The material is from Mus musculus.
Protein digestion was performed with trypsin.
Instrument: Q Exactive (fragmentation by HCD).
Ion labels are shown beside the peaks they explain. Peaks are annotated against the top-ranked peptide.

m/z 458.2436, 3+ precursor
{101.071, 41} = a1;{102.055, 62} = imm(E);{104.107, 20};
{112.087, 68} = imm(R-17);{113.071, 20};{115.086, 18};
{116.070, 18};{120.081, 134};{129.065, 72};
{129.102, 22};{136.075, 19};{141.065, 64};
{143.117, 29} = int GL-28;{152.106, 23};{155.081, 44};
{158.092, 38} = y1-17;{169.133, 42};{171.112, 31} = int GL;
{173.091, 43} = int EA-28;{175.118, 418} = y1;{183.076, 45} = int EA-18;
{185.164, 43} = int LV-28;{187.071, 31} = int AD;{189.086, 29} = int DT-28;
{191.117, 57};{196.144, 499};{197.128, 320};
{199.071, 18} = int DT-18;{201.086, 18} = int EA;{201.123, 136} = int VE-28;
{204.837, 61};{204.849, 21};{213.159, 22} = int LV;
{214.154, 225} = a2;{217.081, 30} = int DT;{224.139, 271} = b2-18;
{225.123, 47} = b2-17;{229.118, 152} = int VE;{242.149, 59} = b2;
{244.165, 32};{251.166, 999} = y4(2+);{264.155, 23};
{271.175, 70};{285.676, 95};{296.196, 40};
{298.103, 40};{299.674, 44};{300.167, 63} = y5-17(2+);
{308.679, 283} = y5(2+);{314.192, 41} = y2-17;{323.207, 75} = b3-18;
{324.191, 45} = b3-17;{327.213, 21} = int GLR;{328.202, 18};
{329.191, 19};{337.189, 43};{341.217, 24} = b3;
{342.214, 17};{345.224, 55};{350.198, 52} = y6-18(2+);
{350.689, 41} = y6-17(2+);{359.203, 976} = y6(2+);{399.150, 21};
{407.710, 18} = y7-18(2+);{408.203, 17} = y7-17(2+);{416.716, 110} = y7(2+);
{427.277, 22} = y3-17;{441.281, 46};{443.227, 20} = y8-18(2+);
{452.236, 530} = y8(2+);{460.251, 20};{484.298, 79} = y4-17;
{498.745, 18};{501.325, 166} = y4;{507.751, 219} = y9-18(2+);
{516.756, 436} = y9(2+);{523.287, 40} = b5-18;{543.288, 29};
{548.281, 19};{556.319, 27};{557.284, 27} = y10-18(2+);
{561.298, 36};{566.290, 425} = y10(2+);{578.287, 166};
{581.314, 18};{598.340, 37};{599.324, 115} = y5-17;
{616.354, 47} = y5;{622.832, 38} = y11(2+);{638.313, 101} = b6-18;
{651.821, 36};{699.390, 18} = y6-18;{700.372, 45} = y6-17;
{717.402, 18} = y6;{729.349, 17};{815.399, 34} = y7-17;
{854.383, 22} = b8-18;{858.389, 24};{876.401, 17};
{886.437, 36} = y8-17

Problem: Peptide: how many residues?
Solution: Peptide length = 12 residues.

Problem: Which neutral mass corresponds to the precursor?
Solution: 1371.709 Da, found by subtracting 1.00728 from the m/z and multiplying the difference by 3.

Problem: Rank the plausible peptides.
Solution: QLVEADTN[Deamidated]GLRR [0.99]

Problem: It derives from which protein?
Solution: Keratin, type I cuticular Ha2 (Krt32, Q62168), residues 152 to 163.

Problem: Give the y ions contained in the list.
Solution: y1, y4, y5, y6, y7, y8, y9, y10 and y11.